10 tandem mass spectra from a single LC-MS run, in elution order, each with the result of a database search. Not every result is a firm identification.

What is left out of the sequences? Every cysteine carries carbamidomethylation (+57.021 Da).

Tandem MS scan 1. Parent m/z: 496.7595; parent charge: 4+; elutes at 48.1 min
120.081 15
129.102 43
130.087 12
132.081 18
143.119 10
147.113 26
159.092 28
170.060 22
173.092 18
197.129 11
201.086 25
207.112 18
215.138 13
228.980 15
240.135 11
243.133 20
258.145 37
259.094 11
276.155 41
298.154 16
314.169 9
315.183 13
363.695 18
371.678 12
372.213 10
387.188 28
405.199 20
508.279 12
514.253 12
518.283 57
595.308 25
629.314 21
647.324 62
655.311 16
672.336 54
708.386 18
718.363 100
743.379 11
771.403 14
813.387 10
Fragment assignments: y6++ (371.678); y7+ (813.387)
Best candidate: VKDQMLETILAHEDVSR, 60%
Measured neutral mass: 1983.009 Da
Probable second peptide in the scan: WKIDEVAELEEK, charge 3, m/z 496.92; its peaks: y1+ (147.113); y2+ (276.155); b2+ (315.183); y3+ (405.199); y4+ (518.283); y5+ (647.324); b5+ (672.336); y6+ (718.363); b6+ (771.403)

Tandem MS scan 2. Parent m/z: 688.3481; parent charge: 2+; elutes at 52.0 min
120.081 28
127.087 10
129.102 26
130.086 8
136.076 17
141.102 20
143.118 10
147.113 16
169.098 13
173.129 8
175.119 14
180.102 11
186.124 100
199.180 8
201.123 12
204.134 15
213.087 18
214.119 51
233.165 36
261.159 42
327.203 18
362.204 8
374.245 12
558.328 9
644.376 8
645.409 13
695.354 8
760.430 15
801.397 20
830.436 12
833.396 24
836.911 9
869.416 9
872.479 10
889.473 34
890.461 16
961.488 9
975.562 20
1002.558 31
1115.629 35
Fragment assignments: y1+ (175.119); y6+ (644.376); y8+ (830.436)
Best candidate: LM(+15.99)DAVADELGLGR, 90%
Mods: oxidation on M2
Monoisotopic mass: 1374.6813 Da
Backbone bonds with an ion: 3 of 12
Measured neutral mass: 1374.682 Da

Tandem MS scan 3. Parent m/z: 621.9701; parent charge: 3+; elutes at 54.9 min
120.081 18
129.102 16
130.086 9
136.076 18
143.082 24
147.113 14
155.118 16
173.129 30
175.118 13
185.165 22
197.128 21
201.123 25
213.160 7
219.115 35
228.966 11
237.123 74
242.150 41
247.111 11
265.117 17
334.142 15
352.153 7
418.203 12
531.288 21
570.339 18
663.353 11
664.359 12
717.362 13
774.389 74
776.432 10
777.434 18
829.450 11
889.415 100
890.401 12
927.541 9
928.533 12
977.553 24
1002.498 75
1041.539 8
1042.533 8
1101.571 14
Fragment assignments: imm. F (120.081); y1-H2O+ (129.102); y1-NH3+ (130.086); y1+ (147.113); a2+ (219.115); b2+ (247.111)
Best candidate: M(+15.99)VIAFLDGDHGGDM(+15.99)ILK, 60%
Measured neutral mass: 1862.888 Da

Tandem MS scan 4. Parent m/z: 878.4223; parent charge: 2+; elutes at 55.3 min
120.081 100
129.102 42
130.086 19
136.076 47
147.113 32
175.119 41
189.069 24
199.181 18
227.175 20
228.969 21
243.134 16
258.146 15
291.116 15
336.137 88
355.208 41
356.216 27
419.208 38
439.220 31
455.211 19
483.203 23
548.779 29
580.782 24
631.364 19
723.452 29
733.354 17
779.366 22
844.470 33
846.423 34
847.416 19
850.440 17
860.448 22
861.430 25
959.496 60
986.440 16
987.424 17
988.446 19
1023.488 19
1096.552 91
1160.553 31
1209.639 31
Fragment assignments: imm. F (120.081); imm. Y (136.076); y1+ (175.119); b2+ (189.069); b3+ (336.137); y3-CH4SO+ (355.208); y3+ (419.208); a4+ (455.211); b4+ (483.203); y9-CH4SO++ (548.779); y9++ (580.782); b6+ (733.354); y7-CH4SO+ (844.470); prec-CH4SO++ (846.423); y8-CH4SO+ (959.496); y8+ (1023.488); y9-CH4SO+ (1096.552); y9+ (1160.553); y10-CH4SO+ (1209.639)
Best candidate: GMFFIHDNVYIPM(+15.99)R, 99%
Mods: oxidation on M13
Monoisotopic mass: 1754.8273 Da
Backbone bonds with an ion: 7 of 13
Measured neutral mass: 1754.830 Da

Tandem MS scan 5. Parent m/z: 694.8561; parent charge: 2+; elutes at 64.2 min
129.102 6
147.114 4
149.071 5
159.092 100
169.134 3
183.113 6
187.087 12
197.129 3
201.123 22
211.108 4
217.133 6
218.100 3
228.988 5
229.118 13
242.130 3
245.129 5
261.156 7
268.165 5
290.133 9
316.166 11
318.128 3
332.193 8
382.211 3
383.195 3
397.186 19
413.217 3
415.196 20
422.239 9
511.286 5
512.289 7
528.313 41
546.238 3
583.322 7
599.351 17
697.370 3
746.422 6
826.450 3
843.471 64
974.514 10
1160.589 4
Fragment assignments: y1-H2O+ (129.102); y1+ (147.114); imm. W (159.092); int PV-CO (169.134); int PV (197.129); a2+ (201.123); b2-H2O+ (211.108); int PF-CO (217.133); b2+ (229.118); int PF (245.129); y2+ (261.156); int APV (268.165); int WM-CO (290.133); int PFA (316.166); int WM (318.128); y3+ (332.193); int PVAN (382.211); b3-H2O+ (397.186); int PFAP (413.217); b3+ (415.196); y8++ (422.239); y5-NH3+ (511.286); int PFAPV (512.289); y5+ (528.313); b4+ (546.238); int PFAPVA (583.322); y6+ (599.351); y7+ (746.422); y8-NH3+ (826.450); y8+ (843.471); y9+ (974.514); y10+ (1160.589)
Best candidate: EVWMPFAPVANK, 99%
Mods: none
Monoisotopic mass: 1387.6958 Da
Backbone bonds with an ion: 9 of 11
Measured neutral mass: 1387.698 Da

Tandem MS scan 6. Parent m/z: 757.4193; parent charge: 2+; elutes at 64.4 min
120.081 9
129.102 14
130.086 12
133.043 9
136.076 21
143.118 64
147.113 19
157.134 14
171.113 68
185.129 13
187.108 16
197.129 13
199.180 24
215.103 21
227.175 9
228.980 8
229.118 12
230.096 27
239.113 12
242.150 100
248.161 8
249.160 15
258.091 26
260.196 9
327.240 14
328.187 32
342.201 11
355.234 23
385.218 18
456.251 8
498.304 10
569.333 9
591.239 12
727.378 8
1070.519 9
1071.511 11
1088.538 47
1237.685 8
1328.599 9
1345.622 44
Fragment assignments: imm. F (120.081); y1-H2O+ (129.102); y1-NH3+ (130.086); imm. Y (136.076); y1+ (147.113); a2+ (249.160); y2+ (260.196); y10+ (1237.685)
Best candidate: YITELMLKDFIK, 90%
Mods: none
Monoisotopic mass: 1512.8262 Da
Backbone bonds with an ion: 3 of 11
Measured neutral mass: 1512.824 Da
Probable second peptide in the scan: GLALIDVLQPCPTYNDIHTK, charge 3, m/z 756.73; its peaks: b2+ (171.113); b3+ (242.150); y2+ (248.161); b4+ (355.234); y3+ (385.218); y4+ (498.304); y6+ (727.378); y9+ (1088.538); y11+ (1345.622)

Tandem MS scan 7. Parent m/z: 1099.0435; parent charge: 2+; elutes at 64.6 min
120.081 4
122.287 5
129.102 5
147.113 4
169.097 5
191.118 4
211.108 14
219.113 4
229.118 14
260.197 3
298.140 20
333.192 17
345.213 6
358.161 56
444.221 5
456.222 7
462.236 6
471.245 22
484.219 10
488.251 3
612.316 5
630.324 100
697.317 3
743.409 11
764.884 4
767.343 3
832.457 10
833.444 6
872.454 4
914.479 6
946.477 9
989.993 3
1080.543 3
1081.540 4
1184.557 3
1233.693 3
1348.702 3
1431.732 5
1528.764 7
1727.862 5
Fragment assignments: imm. F (120.081); y1-H2O+ (129.102); y1+ (147.113); a2+ (191.118); b2+ (219.113); y2+ (260.197); y16-CH4SO++ (914.479); y16++ (946.477); y17++ (989.993); y10+ (1233.693); y11+ (1348.702)
Best candidate: AFSPEGLM(+15.99)DQQDFLKDVIK, 90%
Mods: oxidation on M8
Monoisotopic mass: 2196.0773 Da
Backbone bonds with an ion: 6 of 18
Measured neutral mass: 2196.072 Da

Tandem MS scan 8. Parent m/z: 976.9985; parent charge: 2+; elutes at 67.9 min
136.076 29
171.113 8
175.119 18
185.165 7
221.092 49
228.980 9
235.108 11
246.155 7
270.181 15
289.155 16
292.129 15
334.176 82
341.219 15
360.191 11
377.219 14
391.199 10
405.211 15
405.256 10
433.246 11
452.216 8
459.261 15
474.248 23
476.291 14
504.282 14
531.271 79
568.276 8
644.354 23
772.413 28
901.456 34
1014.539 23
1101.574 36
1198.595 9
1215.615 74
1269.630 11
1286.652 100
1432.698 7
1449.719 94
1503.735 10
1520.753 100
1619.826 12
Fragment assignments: imm. Y (136.076); int GL (171.113); y1+ (175.119); b2+ (221.092); int AY (235.108); y2+ (246.155); int GLV (270.181); b3+ (334.176); int GLVA (341.219); int VAYA (405.211); b4+ (433.246); y4+ (474.248); b5+ (504.282); y5+ (531.271); y6+ (644.354); y7+ (772.413); y8+ (901.456); y9+ (1014.539); y10+ (1101.574); y11-NH3+ (1198.595); y11+ (1215.615); y12-NH3+ (1269.630); y12+ (1286.652); y13-NH3+ (1432.698); y13+ (1449.719); y14-NH3+ (1503.735); y14+ (1520.753); y15+ (1619.826)
Best candidate: YGLVAYANSLEQIGPMAR, 99%
Mods: none
Monoisotopic mass: 1951.9826 Da
Backbone bonds with an ion: 15 of 17
Measured neutral mass: 1951.982 Da

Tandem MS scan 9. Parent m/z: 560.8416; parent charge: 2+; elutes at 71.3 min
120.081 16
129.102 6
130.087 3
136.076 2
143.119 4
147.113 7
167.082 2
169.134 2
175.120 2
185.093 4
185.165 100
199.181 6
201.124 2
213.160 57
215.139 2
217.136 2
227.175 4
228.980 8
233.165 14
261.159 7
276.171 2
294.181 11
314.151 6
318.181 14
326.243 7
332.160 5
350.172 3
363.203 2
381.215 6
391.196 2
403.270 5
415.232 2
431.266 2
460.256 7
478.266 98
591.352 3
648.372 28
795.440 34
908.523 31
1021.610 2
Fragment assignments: imm. F (120.081); y1-H2O+ (129.102); y1-NH3+ (130.087); y1+ (147.113); int PS-H2O (167.082); int PS (185.093); a2+ (185.165); int IL-CO (199.181); b2+ (213.160); int IL (227.175); int LF-CO (233.165); int LF (261.159); y2-H2O+ (276.171); y2+ (294.181); int PSF-H2O (314.151); int LFG (318.181); b3+ (326.243); int PSF (332.160); y3-H2O+ (363.203); y3+ (381.215); int FGIP (415.232); int ILFG (431.266); y4-H2O+ (460.256); y4+ (478.266); y5+ (591.352); y6+ (648.372); y7+ (795.440); y8+ (908.523); y9+ (1021.610)
Best candidate: VILFGIPSFK, 99%
Mods: none
Monoisotopic mass: 1119.6692 Da
Backbone bonds with an ion: 9 of 9
Measured neutral mass: 1119.669 Da

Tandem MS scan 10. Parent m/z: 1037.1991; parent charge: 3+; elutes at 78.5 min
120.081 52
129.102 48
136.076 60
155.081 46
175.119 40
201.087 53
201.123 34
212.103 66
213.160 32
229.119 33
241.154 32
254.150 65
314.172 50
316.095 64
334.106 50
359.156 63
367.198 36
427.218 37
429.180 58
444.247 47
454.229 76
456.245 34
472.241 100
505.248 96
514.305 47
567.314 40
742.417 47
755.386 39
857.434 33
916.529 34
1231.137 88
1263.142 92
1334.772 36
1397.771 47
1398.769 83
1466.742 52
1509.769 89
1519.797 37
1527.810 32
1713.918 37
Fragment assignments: imm. F (120.081); y1-H2O+ (129.102); b3-H2O+ (212.103); int PGV (254.150); int AEL (314.172); b4+ (359.156); a5+ (444.247); b5-H2O+ (454.229); b5+ (472.241); int PGVLF (514.305); b6-H2O+ (567.314); y6+ (742.417); y22-CH4SO++ (1231.137); y22++ (1263.142)
Best candidate: GTAELIPGVLFIDDAHM(+15.99)LDIETFSFLTK, 60%
Measured neutral mass: 3108.575 Da

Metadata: Recorded for this sample: organism: Metallosphaera javensis; material: whole cells; treatment: none (host monoculture). Digestion was done with trypsin. Run on Orbitrap Exploris 480, fragmented with HCD.